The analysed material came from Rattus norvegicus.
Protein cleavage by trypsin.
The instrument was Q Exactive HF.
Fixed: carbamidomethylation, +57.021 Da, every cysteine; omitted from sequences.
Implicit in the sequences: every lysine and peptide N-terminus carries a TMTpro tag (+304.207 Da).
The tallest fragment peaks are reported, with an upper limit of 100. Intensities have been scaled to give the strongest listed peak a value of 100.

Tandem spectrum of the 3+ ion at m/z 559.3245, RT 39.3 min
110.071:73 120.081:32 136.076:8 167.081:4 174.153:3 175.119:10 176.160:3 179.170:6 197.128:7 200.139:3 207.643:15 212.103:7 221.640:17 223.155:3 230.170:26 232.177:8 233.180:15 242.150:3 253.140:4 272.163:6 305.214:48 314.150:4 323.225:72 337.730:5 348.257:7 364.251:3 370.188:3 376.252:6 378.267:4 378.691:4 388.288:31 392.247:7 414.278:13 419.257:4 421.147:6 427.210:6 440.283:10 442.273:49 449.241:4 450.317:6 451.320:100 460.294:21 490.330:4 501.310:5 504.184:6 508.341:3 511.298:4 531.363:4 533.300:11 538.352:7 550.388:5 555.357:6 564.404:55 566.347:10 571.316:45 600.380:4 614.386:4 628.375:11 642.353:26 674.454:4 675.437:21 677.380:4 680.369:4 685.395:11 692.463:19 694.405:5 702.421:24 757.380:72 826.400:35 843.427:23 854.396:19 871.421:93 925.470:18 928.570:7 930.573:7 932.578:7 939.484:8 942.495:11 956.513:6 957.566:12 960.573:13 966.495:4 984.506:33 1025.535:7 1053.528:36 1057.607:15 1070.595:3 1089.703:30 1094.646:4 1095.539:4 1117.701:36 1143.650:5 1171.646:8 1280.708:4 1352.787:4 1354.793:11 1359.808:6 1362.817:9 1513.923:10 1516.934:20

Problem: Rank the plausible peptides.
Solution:
- HEAN[Deamidated]NLQLK	95%

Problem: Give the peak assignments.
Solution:
110.071 imm H
221.640 b1 2+
242.150 internal-LQ
305.214 whole tag
370.188 b4-H2O 2+
414.278 a1
427.210 b5-H2O 2+
442.273 b1
451.320 y1
460.294 y5 2+
564.404 y2
571.316 b2
642.353 b3
674.454 y3-H2O
675.437 y3-NH3
692.463 y3
757.380 b4
843.427 a5
854.396 b5-NH3
871.421 b5
956.513 a6
966.495 b6-H2O
984.506 b6
1095.539 b7-NH3